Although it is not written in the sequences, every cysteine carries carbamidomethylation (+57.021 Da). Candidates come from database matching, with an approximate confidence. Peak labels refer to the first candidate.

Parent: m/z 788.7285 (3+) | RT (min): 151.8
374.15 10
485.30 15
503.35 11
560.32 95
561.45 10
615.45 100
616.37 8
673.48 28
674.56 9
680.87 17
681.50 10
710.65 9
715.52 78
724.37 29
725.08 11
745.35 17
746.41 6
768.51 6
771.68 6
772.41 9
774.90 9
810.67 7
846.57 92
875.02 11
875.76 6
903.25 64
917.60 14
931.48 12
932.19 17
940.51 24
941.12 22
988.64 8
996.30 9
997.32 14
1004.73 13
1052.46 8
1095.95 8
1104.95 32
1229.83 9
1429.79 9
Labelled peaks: y3 +LNK = 374.15 | y4 +E = 503.35 | y5 +G = 560.32 | y6 +I = 673.48 | y8 +ML = 917.60 | y9 +S = 1004.73 | y12++ +QRM = 710.65 | y13++ +E = 774.90 | y14++ +A = 810.67 | y15++ +E = 875.02 | y16++ +M = 940.51 | y17++ +L = 997.32 | y19++ +SQ = 1104.95 | b4 = 485.30 | b5 +M = 616.37 | b6 +E = 745.35 | b10++ = 615.45 | b11++ +M = 680.87 | b12++ +S = 724.37 | b14++ +ML = 846.57 | b15++ +I = 903.25 | b17++ +GE = 996.30 | y7-H2O = 768.51 | b12-H2O = 1429.79 | b12-H2O++ = 715.52 | b16++ or y16-H2O++ = 931.48 | y5 isotope = 561.45 | y6 isotope = 674.56 | b6 isotope = 746.41
Peptide candidates:
* [Carbamyl]-ISQLMEAEQRMSMLIGELNK | 0.85
Mods: carbamylation on the N-terminus | Molecular formula: C98H170N28O33S3 | Precursor mass error: -0.4 ppm | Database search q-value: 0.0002 | From protein: UPF0342 protein YheA (yheA, O07542) | Measured neutral mass: 2363.164 Da

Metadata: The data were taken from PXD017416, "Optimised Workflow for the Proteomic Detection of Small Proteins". Sample source (organism): Bacillus subtilis subsp. subtilis str. 168. Experimental condition: strain: 168 trp+; material: cells; extract: Lys-C digest; method: LTQ Orbitrap Elite, CID. Fragmented using CID. Fragment m/z values are accurate only to about 0.5.